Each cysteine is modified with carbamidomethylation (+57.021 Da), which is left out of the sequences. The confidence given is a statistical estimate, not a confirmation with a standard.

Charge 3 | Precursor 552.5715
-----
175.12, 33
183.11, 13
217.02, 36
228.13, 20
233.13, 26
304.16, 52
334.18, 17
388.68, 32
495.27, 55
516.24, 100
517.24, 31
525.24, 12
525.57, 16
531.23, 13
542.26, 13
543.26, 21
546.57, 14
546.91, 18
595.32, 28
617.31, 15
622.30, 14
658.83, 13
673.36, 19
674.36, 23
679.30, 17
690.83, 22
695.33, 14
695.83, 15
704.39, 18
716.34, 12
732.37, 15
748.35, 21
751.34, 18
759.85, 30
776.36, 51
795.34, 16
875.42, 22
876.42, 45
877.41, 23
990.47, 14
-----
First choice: CDM[+15.9949]EDERVISTER
Confidence in the match: confident, 99%
Modifications: oxidation on M3 | Calculated mass: 1654.6927 Da | Organism: Bos taurus | Residues whose order the peaks leave open: E4-D5, E6-R7, V8-T11
Ion assignments:
| m/z | ion |
|---|---|
| 175.12 | y1 |
| 304.16 | y2 |
| 495.27 | y8++ |
| 546.57 | p-H2O+++ |
| 617.31 | y10++ |
| 658.83 | y11-CH4SO++ |
| 690.83 | y11++ |
| 704.39 | y6 |
| 716.34 | y12-CH4SO++ |
| 748.35 | y12++ |

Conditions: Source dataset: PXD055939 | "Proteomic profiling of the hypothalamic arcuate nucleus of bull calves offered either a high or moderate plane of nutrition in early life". The sample comes from Bos taurus. Recorded for this sample: material: hypothalamic arcuate nucleus. Peptides were generated by digestion with trypsin. Precursors were fragmented using HCD; instrument: Q Exactive HF.